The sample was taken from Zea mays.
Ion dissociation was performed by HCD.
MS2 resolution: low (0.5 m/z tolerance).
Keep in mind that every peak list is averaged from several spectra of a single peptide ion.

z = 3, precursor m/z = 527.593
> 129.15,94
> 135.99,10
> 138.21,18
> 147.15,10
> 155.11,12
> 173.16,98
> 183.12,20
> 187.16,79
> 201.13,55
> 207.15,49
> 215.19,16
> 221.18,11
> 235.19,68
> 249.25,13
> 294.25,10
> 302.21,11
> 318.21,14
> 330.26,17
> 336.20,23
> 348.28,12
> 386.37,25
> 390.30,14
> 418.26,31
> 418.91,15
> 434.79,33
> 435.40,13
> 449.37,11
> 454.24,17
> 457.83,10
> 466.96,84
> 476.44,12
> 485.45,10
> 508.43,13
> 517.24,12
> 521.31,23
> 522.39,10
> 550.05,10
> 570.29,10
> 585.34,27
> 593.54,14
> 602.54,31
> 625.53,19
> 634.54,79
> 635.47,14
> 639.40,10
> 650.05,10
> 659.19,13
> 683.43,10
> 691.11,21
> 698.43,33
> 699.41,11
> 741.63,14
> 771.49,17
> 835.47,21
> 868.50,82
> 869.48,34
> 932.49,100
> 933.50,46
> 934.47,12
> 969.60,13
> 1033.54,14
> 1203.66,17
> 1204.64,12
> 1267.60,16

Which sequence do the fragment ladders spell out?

The precursor at m/z 527.593 with charge 3+ has a neutral mass of 1579.757 Da.

The y ions, taken from the C-terminus, build up from water plus a proton (19.018):
y1 147.15: +128.13 = K/Q
y2 294.25: +147.10 = a mass that would fit F, or M(+15.99)
y 454.24: +159.99 = possibly C + G
y 585.34: +131.10 = M
y 698.43: +113.09 = L/I
y 835.47: +137.04 = H
y 932.49: +97.02 = P
y 1033.54: +101.05 = T
y 1267.60: +234.06 = a gap, not read here
End of the y ladder to MH+: 313.16 = a gap, not read here

From these steps alone: [313.16 Da][234.06 Da]TPHLM[159.99 Da][147.10 Da](K/Q). Any L could be I.

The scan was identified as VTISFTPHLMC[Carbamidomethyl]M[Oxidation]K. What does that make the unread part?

VTI weighs 313.200, for the gap of 313.16.
SF weighs 234.100, for the gap of 234.06.
C[Carbamidomethyl] weighs 160.031, for the gap of 159.99.
M[Oxidation] weighs 147.035, for the gap of 147.10.
Whole peptide: calculated 1579.756 Da, measured 1579.757.

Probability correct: 98%
Fragment assignments: y7 (932.49), a2 (173.16), y1-H2O (129.15), y7 2+ (466.96), y10 2+ (634.54), b2 (201.13), y7 isotope (933.50), y5 (698.43), y6 2+ (418.26), y4 (585.34), y11 2+ (691.11), y6 (835.47), b2-H2O (183.12), y10-H2O 2+ (625.53), y3 (454.24), y10 (1267.60), y8 (1033.54), y12 2+ (741.63), y8-H2O 2+ (508.43), y8 2+ (517.24), y5 isotope (699.41), y2 (294.25), y1 (147.15)